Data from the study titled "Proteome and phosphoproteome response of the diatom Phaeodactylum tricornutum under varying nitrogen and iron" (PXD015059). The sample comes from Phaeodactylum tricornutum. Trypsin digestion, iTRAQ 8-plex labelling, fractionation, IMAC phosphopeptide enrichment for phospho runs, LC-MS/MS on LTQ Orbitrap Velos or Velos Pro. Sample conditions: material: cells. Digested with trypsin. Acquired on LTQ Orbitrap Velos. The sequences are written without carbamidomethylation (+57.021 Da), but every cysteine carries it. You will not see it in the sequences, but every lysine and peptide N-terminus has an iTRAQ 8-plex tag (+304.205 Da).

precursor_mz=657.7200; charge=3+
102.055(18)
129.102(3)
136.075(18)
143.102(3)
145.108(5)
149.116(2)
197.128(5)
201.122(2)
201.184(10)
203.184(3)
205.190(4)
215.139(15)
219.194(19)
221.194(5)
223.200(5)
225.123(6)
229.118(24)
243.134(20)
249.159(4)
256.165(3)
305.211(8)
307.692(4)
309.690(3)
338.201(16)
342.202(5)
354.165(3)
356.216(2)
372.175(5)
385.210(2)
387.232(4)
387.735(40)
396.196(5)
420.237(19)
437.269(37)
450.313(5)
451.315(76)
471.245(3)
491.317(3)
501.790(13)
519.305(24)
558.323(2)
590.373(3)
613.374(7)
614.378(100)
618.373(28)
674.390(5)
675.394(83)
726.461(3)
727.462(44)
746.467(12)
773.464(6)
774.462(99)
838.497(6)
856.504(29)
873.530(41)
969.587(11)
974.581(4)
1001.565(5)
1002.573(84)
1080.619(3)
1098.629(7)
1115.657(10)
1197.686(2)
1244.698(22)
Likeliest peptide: DVVGVVELELYK (confidence 99%)
Calculated monoisotopic mass: 1970.1550 Da | Intensity explained: 79% | Backbone bonds with an ion: 11 of 11 | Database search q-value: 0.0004 | Neutral mass: 1970.138 Da
Interpreted peaks:
  614.38 y(2)
  774.46 b(5)
  1002.57 b(7)
  675.39 b(4)
  451.32 y(1)
  727.46 y(3)
  873.53 b(6)
  856.50 y(4)
  618.37 b(3)
  519.31 b(2)
  229.12 internal VE
  1244.70 b(9)
  243.13 internal EL
  420.24 b(1)
  136.08 Imm-Y
  102.06 Imm-E
  215.14 internal EL-CO
  746.47 a(5)
  969.59 y(5)
  1115.66 b(8)
  305.21 whole tag
  1098.63 y(6)
  225.12 internal EL-H2O
  838.50 y(4)-H2O
  342.20 internal VEL
  372.18 internal ELE
  307.69 y(2)++
  974.58 a(7)
  354.17 internal ELE-H2O
  590.37 a(3)
  256.17 internal VVG
  471.25 internal VELE
  1080.62 y(6)-H2O
  201.12 internal VE-CO
  1197.69 y(7)
  356.22 internal LEL